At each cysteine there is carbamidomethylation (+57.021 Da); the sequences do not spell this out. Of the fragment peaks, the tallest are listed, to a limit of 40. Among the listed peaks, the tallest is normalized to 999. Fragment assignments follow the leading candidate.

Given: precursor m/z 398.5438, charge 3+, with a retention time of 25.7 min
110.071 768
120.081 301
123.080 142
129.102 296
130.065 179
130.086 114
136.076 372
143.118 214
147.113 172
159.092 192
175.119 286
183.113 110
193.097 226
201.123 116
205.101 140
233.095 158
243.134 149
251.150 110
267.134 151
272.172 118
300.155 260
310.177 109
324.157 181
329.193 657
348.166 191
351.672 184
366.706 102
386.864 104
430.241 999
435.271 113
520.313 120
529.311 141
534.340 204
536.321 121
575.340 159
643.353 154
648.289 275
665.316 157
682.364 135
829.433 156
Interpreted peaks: 175.119 = y1 +R, 272.172 = y2 +P, 329.193 = y3 +G, 430.241 = y4 +T, 529.311 = y5 +V, 643.353 = y6 +N, 829.433 = y7 +W, 665.316 = b5, 348.166 = b3-NH3, 267.134 = b4-H2O++, 648.289 = b5-NH3, 324.157 = b5-H2O++, 183.113 = int(VT-H2O), 201.123 = int(VT), 110.071 = imm H, 159.092 = imm W
Putative IDs:
- QVHWNVTGPR	confident
Theoretical neutral mass: 1192.6101 Da; Error: -0.5 ppm; Matched intensity: 53%; Backbone bonds with an ion: 7 of 9; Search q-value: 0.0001; Protein: DNA starvation/stationary phase protection protein (C0Q91_06490, A0A2A2UHZ0); Species: Streptomyces albidoflavus; Stretches of unproven order: Q1-H3

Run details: Digestion of the proteins employed trypsin. Peptides were fragmented with HCD and the spectra were recorded on Orbitrap Exploris 480.